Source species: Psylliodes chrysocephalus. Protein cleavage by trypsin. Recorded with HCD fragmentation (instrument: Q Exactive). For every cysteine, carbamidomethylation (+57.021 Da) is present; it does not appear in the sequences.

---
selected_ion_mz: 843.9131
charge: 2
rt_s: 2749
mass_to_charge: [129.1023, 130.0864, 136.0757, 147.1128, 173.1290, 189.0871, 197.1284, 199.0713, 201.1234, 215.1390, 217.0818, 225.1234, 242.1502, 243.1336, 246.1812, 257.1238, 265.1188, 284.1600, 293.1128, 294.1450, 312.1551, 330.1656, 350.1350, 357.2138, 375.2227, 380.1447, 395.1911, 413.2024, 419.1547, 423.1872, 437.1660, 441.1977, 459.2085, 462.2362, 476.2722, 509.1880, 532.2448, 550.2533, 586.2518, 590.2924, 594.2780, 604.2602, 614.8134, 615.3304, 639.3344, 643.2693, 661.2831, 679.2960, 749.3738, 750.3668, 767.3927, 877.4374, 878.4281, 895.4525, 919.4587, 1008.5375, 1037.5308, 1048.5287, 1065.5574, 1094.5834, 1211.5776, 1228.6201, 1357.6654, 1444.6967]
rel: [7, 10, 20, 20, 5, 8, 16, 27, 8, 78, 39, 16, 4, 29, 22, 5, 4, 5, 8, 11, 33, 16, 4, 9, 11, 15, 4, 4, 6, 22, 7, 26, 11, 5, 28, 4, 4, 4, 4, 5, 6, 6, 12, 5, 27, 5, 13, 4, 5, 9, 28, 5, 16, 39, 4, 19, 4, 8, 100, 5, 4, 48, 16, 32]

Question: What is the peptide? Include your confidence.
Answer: ELSEYGLQQYTEVK (99%)

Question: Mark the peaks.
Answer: 129.1023: y1-H2O, 130.0864: y1-NH3, 136.0757: immonium Y, 147.1128: y1, 173.1290: LS-CO internal, 189.0871: SE-CO internal, 199.0713: SE-H2O internal, 201.1234: LS internal, 215.1390: a2, 217.0818: SE internal, 225.1234: b2-H2O, 242.1502: LQ internal, 243.1336: b2, 246.1812: y2, 257.1238: QQ internal, 265.1188: YT internal, 293.1128: EY internal, 312.1551: b3-H2O, 330.1656: b3, 350.1350: EYG internal, 357.2138: y3-H2O, 375.2227: y3, 380.1447: SEY internal, 437.1660: SEYG internal, 441.1977: b4-H2O, 459.2085: b4, 462.2362: YGLQ internal, 476.2722: y4, 604.2602: b5-H2O, 614.8134: y10^2, 639.3344: y5, 661.2831: b6-H2O, 679.2960: b6, 750.3668: y6-NH3, 767.3927: y6, 877.4374: y7-H2O, 878.4281: y7-NH3, 895.4525: y7, 1008.5375: y8, 1048.5287: y9-NH3, 1065.5574: y9, 1228.6201: y10, 1357.6654: y11, 1444.6967: y12

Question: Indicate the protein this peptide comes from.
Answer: Aldehyde dehydrogenase domain-containing protein (PSYICH_LOCUS13986, A0A9P0GKG8), residues 488 to 501 (not unique: other genes encoding it, 1).

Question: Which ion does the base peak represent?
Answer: You are looking at y9 at m/z 1065.5574, which corresponds to the last 9 residues (GLQQYTEVK), charge 1+.

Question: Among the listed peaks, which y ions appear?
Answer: y1, y2, y3, y4, y5, y6, y7, y8, y9, y10, y11 and y12.

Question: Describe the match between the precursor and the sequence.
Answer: Referenced to the computed m/z of 843.9147, the error is -1.9 ppm.